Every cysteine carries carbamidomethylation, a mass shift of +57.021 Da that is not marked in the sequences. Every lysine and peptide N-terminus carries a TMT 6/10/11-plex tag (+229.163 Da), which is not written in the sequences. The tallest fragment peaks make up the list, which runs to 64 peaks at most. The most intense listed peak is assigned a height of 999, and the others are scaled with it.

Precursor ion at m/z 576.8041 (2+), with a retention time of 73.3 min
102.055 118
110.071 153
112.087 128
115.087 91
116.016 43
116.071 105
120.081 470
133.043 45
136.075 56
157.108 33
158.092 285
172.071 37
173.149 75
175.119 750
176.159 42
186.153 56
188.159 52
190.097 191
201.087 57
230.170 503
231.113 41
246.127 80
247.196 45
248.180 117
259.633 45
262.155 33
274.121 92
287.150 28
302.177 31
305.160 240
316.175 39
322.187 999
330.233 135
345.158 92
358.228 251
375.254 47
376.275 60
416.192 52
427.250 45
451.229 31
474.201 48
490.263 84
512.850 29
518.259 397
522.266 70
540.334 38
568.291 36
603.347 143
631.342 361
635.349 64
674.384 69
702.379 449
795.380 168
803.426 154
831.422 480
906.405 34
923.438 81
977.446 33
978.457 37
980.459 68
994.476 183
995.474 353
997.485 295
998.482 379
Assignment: QCLAEFR (99%)
Modifications: only the fixed ones
Molecular formula: C47[13C]4H82N13[15N]O14S
Mass error: -2.1 ppm
Intensity explained: 69%
Backbone bonds with an ion: 6 of 6
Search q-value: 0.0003
Observed mass: 1151.594 Da
Annotation: 322.187 (y(2)+) | 175.119 (y(1)+) | 230.170 (tag ion) | 831.422 (b(5)+) | 120.081 (imm(F)) | 702.379 (b(4)+) | 518.259 (b(2)+) | 631.342 (b(3)+) | 158.092 (y(1)-NH3+) | 358.228 (b(1)+) | 305.160 (y(2)-NH3+) | 795.380 (y(6)+) | 803.426 (a(5)+) | 603.347 (a(3)+) | 330.233 (a(1)+) | 112.087 (imm(R-NH3)) | 102.055 (imm(E)) | 274.121 (internal CL) | 345.158 (internal CLA) | 490.263 (a(2)+) | 246.127 (internal CL-CO) | 522.266 (y(4)+) | 674.384 (a(4)+) | 635.349 (y(5)+) | 201.087 (internal AE) | 474.201 (internal CLAE) | 133.043 (imm(C(cam))) | 568.291 (precursor-NH3++) | 157.108 (y(1)-H2O+) | 451.229 (y(3)+)

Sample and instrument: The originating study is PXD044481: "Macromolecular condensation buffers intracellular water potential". The sample analysed here came from Mus musculus. Lysis in urea, Lys-C/trypsin digestion, TMT10plex labelling, pooled, basic pH reverse-phase fractionation into 18 fractions, nanoLC-MS/MS on Q Exactive Plus, data-dependent acquisition. The protein sample was treated with trypsin for digestion. The data were collected using HCD fragmentation.